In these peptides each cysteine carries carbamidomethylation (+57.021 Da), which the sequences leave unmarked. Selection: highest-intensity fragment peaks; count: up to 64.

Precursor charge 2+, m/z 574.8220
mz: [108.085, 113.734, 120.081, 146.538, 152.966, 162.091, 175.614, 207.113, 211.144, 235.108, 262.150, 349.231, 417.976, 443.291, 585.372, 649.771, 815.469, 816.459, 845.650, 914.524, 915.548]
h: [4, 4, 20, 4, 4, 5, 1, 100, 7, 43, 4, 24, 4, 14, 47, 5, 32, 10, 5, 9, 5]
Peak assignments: y2 +SR at 262.150, y5 +PLI at 585.372, y7 +TE at 815.469, y8 +V at 914.524, b2 +SF at 235.108, a2 at 207.113, int(PL) at 211.144, immonium F at 120.081
Proposed peptide: SFVTEPLISR
Confidence in the match: high, 90%
Not ruled out: nothing close
Modified residues: none; Molecular formula: C52H85N13O16; Calculated monoisotopic mass: 1147.6237 Da; Precursor mass error: +5.0 ppm; Matched intensity: 75%; Observed mass: 1147.629 Da

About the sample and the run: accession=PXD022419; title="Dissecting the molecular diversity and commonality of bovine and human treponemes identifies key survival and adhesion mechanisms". Recorded for this sample: material: cell pellet. Digestion enzyme: trypsin. Instrument of acquisition: Q Exactive.